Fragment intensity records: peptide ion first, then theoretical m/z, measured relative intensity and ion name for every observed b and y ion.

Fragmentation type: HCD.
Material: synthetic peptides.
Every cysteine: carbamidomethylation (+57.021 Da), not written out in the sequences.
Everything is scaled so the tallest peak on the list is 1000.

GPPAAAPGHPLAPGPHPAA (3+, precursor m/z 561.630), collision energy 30
155.081 : 370 b2+ | 252.134 : 80 b3+
258.145 : 200 y3+ | 323.171 : 60 b4+
394.208 : 50 b5+ | 395.204 : 10 y4+
464.256 : 50 y10++ | 465.246 : 50 b6+
492.257 : 20 y5+ | 532.785 : 20 y11++
562.298 : 120 b7+ | 609.823 : 320 y13++
645.341 : 130 y14++ | 646.331 : 200 y7+
680.860 : 130 y15++ | 716.378 : 150 y16++
717.368 : 100 y8+ | 756.379 : 30 b9+
764.905 : 1000 y17++ | 830.452 : 20 y9+
927.505 : 220 y10+ | 1037.553 : 20 b12+
1064.564 : 10 y11+ | 1218.638 : 110 y13+

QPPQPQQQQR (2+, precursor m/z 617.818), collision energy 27
175.119 : 40 y1+ | 226.119 : 380 b2+
303.178 : 50 y2+ | 323.171 : 100 b3+
392.707 : 170 y6++ | 431.236 : 70 y3+
451.230 : 20 b4+ | 505.262 : 400 y8++
553.789 : 110 y9++ | 559.295 : 90 y4+
687.353 : 30 y5+ | 784.406 : 1000 y6+
912.465 : 30 y7+ | 1009.517 : 350 y8+

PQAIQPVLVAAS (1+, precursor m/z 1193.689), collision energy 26
226.119 : 130 b2+ | 297.156 : 270 b3+
347.193 : 20 y4+ | 410.240 : 370 b4+
460.277 : 20 y5+ | 538.298 : 1000 b5+
635.351 : 80 b6+ | 656.398 : 560 y7+
734.420 : 370 b7+ | 784.456 : 160 y8+
847.504 : 450 b8+ | 897.540 : 10 y9+
946.572 : 660 b9+ | 968.578 : 10 y10+
1017.609 : 340 b10+ | 1088.646 : 300 b11+

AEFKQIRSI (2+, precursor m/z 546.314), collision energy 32
201.087 : 382 b2+ | 219.134 : 22 y2+
348.155 : 34 b3+ | 372.740 : 202 y6++
375.235 : 169 y3+ | 437.251 : 79 b7++
446.274 : 517 y7++ | 476.250 : 22 b4+
480.767 : 22 b8++ | 488.319 : 303 y4+
510.795 : 67 y8++ | 604.309 : 67 b5+
616.378 : 1000 y5+ | 717.393 : 11 b6+
744.473 : 528 y6+ | 891.541 : 472 y7+
1020.584 : 22 y8+

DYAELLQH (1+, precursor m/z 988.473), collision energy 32
156.077 : 610 y1+ | 279.098 : 310 b2+
284.135 : 220 y2+ | 350.135 : 330 b3+
397.219 : 300 y3+ | 479.177 : 1000 b4+
510.303 : 140 y4+ | 592.261 : 730 b5+
705.345 : 230 b6+

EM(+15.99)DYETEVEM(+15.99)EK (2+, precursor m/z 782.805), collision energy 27
147.113 : 53 y1+ | 276.155 : 84 y2+
277.085 : 221 b2+ | 392.112 : 126 b3+
423.191 : 242 y3+ | 552.233 : 442 y4+
555.176 : 84 b4+ | 651.302 : 432 y5+
684.218 : 42 b5+ | 718.284 : 42 y11++
780.344 : 411 y6+ | 785.266 : 11 b6+
881.392 : 1000 y7+ | 914.308 : 21 b7+
1010.435 : 790 y8+ | 1013.377 : 21 b8+
1142.419 : 21 b9+ | 1173.498 : 221 y9+
1288.525 : 463 y10+

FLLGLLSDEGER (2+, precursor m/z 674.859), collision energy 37
175.119 : 240 y1+ | 261.160 : 760 b2+
304.162 : 10 y2+ | 361.183 : 280 y3+
374.244 : 30 b3+ | 431.265 : 140 b4+
490.226 : 630 y4+ | 544.349 : 20 b5+
605.253 : 150 y5+ | 692.285 : 690 y6+
805.369 : 760 y7+ | 918.453 : 210 y8+
975.474 : 1000 y9+ | 1088.558 : 700 y10+
1201.642 : 40 y11+

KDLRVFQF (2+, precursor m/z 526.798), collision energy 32
166.086 : 420 y1+ | 244.129 : 60 b2+
294.145 : 90 y2+ | 357.213 : 10 b3+
380.229 : 210 b6++ | 444.259 : 360 b7++
513.314 : 120 b4+ | 612.383 : 80 b5+
696.383 : 90 y5+ | 759.451 : 410 b6+
809.467 : 460 y6+ | 887.510 : 210 b7+
924.494 : 1000 y7+

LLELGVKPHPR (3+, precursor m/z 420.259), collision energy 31
175.119 : 40 y1+ | 227.175 : 200 b2+
253.645 : 40 y4++ | 272.172 : 190 y2+
317.693 : 120 y5++ | 356.218 : 60 b3+
367.227 : 30 y6++ | 395.738 : 250 y7++
409.231 : 50 y3+ | 452.280 : 380 y8++
506.283 : 1000 y4+ | 516.801 : 380 y9++
573.343 : 240 y10++ | 634.378 : 290 y5+
733.447 : 60 y6+ | 790.468 : 260 y7+
903.552 : 70 y8+

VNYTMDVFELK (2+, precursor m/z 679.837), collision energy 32
147.113 : 110 y1+ | 214.119 : 1000 b2+
260.197 : 240 y2+ | 377.182 : 100 b3+
389.239 : 120 y3+ | 478.230 : 20 b4+
536.308 : 310 y4+ | 635.376 : 240 y5+
724.297 : 20 b6+ | 750.403 : 350 y6+
881.444 : 590 y7+ | 982.491 : 700 y8+
1145.555 : 570 y9+ | 1259.598 : 150 y10+

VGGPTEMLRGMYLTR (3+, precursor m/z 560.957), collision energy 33
157.097 : 80 b2+ | 175.119 : 60 y1+
214.119 : 20 b3+ | 276.167 : 20 y2+
448.742 : 20 y7++ | 505.284 : 40 y8++
570.804 : 90 y9++ | 635.326 : 120 y10++
685.850 : 220 y11++ | 734.376 : 120 y12++
740.376 : 30 y6+ | 753.876 : 10 b14++
762.887 : 270 y13++ | 791.397 : 1000 y14++

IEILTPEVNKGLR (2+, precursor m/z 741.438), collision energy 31
175.119 : 50 y1+ | 243.134 : 480 b2+
345.224 : 30 y3+ | 356.218 : 290 b3+
456.767 : 160 y8++ | 469.302 : 50 b4+
507.291 : 130 y9++ | 563.833 : 40 y10++
570.350 : 50 b5+ | 587.362 : 30 y5+
620.375 : 90 y11++ | 684.896 : 20 y12++
686.431 : 60 y6+ | 815.473 : 30 y7+
895.513 : 30 b8+ | 912.526 : 1000 y8+
1013.574 : 390 y9+ | 1126.658 : 230 y10+
1239.742 : 80 y11+

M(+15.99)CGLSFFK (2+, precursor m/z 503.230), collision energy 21
147.113 : 280 y1+ | 294.181 : 230 y2+
308.073 : 550 b2+ | 365.095 : 100 b3+
441.250 : 230 y3+ | 478.179 : 130 b4+
528.282 : 400 y4+ | 565.211 : 20 b5+
641.366 : 150 y5+ | 698.387 : 1000 y6+
712.279 : 50 b6+ | 858.418 : 280 y7+